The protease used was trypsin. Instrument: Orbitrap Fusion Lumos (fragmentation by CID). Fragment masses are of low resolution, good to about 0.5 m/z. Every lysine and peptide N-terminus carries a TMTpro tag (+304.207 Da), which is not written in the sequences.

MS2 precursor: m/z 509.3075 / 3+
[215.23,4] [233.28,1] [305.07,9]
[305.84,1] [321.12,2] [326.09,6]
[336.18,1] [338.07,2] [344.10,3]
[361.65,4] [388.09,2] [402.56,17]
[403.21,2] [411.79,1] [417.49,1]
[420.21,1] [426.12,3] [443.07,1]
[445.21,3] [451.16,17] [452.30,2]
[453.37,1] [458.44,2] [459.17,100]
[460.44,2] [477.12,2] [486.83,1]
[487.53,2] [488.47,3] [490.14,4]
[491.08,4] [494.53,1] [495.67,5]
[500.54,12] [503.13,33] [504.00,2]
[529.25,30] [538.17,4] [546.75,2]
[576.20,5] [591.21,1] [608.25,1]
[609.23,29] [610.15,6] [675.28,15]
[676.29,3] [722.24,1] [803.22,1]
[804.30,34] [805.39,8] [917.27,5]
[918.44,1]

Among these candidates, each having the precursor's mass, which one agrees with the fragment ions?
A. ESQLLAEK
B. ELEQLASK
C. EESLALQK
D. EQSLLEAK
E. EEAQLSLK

Option B. How many b and y ions match? 4 for A, 12 for B, 2 for C, 3 for D and 3 for E.

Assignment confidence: firm, 98%
Peaks accounted for: 459.17 b5²⁺; 804.30 b4; 503.13 p-H2O³⁺; 529.25 b7-H2O²⁺ or b2-H2O; 609.23 y3; 402.56 b4²⁺; 451.16 y1; 305.07 y3²⁺; 805.39 b4 M+1; 610.15 y3 M+1; 917.27 b5; 361.65 y4²⁺; 490.14 y6²⁺; 426.12 y5²⁺; 676.29 b3; 452.30 y1 M+1; 918.44 b5 M+1